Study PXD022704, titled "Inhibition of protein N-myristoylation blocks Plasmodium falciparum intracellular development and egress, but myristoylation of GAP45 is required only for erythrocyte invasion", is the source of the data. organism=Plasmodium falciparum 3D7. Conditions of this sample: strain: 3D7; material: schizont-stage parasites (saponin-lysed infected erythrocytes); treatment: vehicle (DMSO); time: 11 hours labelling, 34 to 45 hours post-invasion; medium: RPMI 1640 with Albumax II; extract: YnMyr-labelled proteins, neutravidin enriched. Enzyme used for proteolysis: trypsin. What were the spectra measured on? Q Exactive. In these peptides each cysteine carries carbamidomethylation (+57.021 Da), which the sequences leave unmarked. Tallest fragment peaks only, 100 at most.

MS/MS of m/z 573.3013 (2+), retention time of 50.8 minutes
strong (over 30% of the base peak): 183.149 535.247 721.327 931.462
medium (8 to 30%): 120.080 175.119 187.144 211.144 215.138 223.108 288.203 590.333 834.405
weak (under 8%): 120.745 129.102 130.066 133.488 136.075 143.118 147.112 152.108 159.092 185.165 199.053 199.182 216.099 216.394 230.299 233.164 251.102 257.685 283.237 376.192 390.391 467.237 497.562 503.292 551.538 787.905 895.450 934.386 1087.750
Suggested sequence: LTPLWGSTDR (prob. 0.99)
PTMs: none
Theoretical neutral mass: 1144.5877 Da
Error: +0.3 ppm
Cleavages seen: 5 of 9
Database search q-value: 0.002
Protein: AP2 domain transcription factor, putative (PF3D7_1107800, Q8IIS4)
Organism: Plasmodium falciparum
Order not fixed by the main ion series: L1-T2, G6-D9
Fragment assignments:
159.09  immonium W
175.12  y1
183.15  internal-PL-CO
187.14  a2
211.14  internal-PL
215.14  b2
535.25  y5
721.33  y6
834.41  y7
931.46  y8